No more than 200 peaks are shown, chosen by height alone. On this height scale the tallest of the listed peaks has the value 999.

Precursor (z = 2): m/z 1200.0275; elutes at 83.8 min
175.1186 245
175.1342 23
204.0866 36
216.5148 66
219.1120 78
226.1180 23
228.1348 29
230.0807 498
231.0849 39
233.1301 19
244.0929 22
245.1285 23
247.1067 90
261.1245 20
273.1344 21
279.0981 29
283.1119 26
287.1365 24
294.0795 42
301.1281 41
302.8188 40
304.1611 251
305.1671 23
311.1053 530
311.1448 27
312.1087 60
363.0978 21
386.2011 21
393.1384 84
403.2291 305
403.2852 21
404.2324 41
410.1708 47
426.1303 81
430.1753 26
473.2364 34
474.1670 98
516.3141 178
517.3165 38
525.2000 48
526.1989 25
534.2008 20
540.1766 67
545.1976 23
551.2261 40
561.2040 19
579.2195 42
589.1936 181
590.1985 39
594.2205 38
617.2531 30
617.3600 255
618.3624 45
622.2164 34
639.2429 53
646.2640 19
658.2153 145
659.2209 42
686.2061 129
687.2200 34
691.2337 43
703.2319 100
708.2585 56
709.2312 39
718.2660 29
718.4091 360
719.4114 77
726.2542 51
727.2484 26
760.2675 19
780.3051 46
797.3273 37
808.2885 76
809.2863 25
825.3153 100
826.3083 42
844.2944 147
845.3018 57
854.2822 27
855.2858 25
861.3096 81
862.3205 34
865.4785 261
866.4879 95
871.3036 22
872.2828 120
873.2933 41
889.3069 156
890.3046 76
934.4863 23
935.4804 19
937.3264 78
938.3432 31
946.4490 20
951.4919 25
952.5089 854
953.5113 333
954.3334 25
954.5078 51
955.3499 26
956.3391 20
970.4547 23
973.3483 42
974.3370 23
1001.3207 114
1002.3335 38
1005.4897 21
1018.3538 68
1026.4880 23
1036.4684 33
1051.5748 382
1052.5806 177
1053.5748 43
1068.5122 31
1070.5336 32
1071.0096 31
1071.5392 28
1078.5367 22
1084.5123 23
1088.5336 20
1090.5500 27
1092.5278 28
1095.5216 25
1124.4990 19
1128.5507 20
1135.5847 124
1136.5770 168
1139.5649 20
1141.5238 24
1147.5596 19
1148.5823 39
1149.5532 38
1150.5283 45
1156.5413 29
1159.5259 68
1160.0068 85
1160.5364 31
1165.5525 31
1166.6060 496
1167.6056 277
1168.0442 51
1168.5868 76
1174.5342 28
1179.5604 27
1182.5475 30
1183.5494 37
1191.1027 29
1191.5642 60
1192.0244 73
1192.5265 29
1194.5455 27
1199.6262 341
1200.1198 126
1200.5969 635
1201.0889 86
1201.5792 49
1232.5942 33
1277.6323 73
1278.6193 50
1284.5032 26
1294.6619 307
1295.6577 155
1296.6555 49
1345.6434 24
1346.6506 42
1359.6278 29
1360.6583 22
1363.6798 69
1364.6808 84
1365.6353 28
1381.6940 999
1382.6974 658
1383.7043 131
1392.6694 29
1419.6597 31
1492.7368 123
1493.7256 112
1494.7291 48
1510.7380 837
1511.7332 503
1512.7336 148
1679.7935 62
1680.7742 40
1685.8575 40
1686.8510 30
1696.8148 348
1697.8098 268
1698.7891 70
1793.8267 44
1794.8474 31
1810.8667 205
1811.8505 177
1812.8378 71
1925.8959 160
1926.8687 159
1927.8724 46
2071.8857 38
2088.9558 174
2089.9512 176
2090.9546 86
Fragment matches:
mz,ion
175.12,y1 +R
304.16,y2 +E
403.23,y3 +V
516.31,y4 +L
617.36,y5 +T
718.41,y6 +T
865.48,y7 +F
952.51,y8 +S
1051.57,y9 +V
1166.61,y10 +D
1294.66,y11 +Q
1381.69,y12 +S
1510.74,y13 +E
1696.81,y14 +W
1810.87,y15 +N
1925.90,y16 +D
2088.96,y17 +Y
311.11,b2 +YM[Oxidation]
474.17,b3 +Y
589.19,b4 +D
703.23,b5 +N
1018.35,b7 +WE
287.14,y2-NH3
386.20,y3-NH3
1148.58,y10-H2O
1277.63,y11-NH3
1363.68,y12-H2O
1364.68,y12-NH3
1492.74,y13-H2O
1679.79,y14-NH3
1793.83,y15-NH3
1036.47,y17-NH3^2
247.11,b2-CH4SO
410.17,b3-CH4SO
525.20,b4-CH4SO
639.24,b5-CH4SO
686.21,b5-NH3
825.32,b6-CH4SO
871.30,b6-H2O
872.28,b6-NH3
283.11,a2
561.20,a4
244.09,int. QD
273.13,int. NW-CO
279.10,int. YD
301.13,int. NW
393.14,int. YDN
426.13,int. M[Oxidation]YD
540.18,int. M[Oxidation]YDN
545.20,int. DNWE
579.22,int. YDNW
305.17,y2 isotope
312.11,b2 isotope
404.23,y3 isotope
517.32,y4 isotope
526.20,b4-CH4SO isotope
590.20,b4 isotope
618.36,y5 isotope
719.41,y6 isotope
866.49,y7 isotope
873.29,b6-NH3 isotope
953.51,y8 isotope
954.51,y8 2nd isotope
1052.58,y9 isotope
1053.57,y9 2nd isotope
1167.61,y10 isotope
1295.66,y11 isotope
1296.66,y11 2nd isotope
1382.70,y12 isotope
1383.70,y12 2nd isotope
1511.73,y13 isotope
1512.73,y13 2nd isotope
1697.81,y14 isotope
2089.95,y17 isotope
2090.95,y17 2nd isotope
Rank 1: YM[Oxidation]YDNWESQDVSFTTLVER
ID confidence: 99%
Mods: oxidation on M2; Molecular formula: C106H151N25O37S; Cleavages seen: 17 of 18; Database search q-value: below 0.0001; Protein: Glutamine--fructose-6-phosphate aminotransferase [isomerizing] 1 (Gfpt1, P47856); Location: 158-176; Precursor neutral mass: 2398.040 Da; Stretches of unproven order: Y1-M2

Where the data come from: The sample was sourced from Mus musculus. Experimental condition: strain: C57BL/6; material: jejunum enterocytes. Digestion enzyme: trypsin. Tandem mass spectra were obtained by HCD.